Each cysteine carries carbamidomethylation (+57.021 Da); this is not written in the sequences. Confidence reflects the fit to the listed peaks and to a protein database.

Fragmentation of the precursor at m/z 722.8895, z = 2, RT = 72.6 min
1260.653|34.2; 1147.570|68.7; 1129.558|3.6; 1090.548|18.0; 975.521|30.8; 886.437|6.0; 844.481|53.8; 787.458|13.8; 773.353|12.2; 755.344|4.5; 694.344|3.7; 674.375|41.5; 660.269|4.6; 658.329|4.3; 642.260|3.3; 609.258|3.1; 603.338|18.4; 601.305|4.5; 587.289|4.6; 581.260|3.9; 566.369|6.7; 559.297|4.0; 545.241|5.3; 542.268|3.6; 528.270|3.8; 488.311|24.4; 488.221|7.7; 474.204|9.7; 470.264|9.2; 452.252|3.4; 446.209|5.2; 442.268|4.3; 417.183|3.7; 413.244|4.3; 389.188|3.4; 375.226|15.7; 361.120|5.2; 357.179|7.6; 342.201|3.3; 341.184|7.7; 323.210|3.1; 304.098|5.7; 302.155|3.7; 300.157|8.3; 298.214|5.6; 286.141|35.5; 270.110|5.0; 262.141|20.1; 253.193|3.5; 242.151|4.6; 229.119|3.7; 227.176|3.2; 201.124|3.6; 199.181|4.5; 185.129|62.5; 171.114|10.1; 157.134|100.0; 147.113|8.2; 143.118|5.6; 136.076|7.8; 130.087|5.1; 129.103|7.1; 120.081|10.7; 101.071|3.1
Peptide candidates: {"AILGDMGIADLLDK": "near certain"}
PTMs: none
Theoretical neutral mass: 1443.7643 Da
Error: +0.1 ppm
Protein: Corticosteroid-binding globulin (LOC113909702, A0A6J2B4Q0)
Residues whose order the peaks leave open: A1-I2
Peak assignments:
- 129.103: y1-H2O
- 130.087: y1-NH3
- 143.118: internal-LG-CO
- 147.113: y1
- 157.134: a2
- 171.114: internal-LG
- 185.129: b2
- 199.181: internal-IL-CO
- 201.124: internal-DL-CO
- 227.176: internal-IL
- 229.119: internal-DL
- 242.151: internal-GIA
- 262.141: y2
- 286.141: internal-LGD
- 298.214: b3
- 300.157: internal-IAD
- 302.155: internal-MGI
- 304.098: internal-GDM
- 342.201: internal-DLL
- 357.179: internal-GIAD
- 361.120: internal-GDMG
- 375.226: y3
- 413.244: internal-IADL
- 417.183: internal-LGDM
- 442.268: a5
- 452.252: b5-H2O
- 470.264: b5
- 488.311: y4
- 601.305: b6
- 603.338: y5
- 658.329: b7
- 674.375: y6
- 787.458: y7
- 844.481: y8
- 975.521: y9
- 1090.548: y10
- 1129.558: y11-H2O
- 1147.570: y11
- 1260.653: y12

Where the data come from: The sample was obtained from Zalophus californianus. Recorded for this sample: material: plasma, undepleted. The protease here was trypsin. Mass spectrometer used: Orbitrap Fusion Lumos.